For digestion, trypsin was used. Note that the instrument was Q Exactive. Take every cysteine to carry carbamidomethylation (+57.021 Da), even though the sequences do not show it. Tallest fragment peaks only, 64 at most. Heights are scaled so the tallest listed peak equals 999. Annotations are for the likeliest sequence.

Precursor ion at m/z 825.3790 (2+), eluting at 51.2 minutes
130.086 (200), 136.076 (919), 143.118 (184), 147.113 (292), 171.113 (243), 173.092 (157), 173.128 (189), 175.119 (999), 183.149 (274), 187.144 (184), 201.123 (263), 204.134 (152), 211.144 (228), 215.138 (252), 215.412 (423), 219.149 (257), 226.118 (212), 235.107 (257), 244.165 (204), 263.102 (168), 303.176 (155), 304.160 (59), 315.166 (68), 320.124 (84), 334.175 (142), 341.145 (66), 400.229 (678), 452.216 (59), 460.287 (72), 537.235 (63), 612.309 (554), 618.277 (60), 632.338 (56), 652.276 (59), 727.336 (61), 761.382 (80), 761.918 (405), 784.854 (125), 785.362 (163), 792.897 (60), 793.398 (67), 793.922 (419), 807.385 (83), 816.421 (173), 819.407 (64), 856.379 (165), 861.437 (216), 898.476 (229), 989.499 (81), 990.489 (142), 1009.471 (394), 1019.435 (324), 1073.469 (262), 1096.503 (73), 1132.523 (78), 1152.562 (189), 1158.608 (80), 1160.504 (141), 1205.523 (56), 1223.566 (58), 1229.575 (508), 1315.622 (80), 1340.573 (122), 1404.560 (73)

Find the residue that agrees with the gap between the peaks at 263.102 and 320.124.
The separation is 57.022, consistent with glycine (G) at residue mass 57.021.

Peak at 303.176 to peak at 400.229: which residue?
Between the peaks lies a gap of 97.053, matching proline (P), for which the residue mass is 97.053.

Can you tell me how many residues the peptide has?
The peptide is 14 residues long.

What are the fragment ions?
| m/z | ion |
|---|---|
| 175.119 | y1 |
| 303.176 | y2 |
| 400.229 | y3 |
| 612.309 | y5 |
| 727.336 | y6 |
| 856.379 | y7 |
| 1019.435 | y8 |
| 1132.523 | y9 |
| 1229.575 | y10 |
| 263.102 | b2 |
| 320.124 | b3 |
| 235.107 | a2 |
| 341.145 | DPQ internal |
| 618.277 | PLYED internal |
| 136.076 | immonium Y |

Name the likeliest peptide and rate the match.
1. FDGTPLYEDPDPQR | 0.99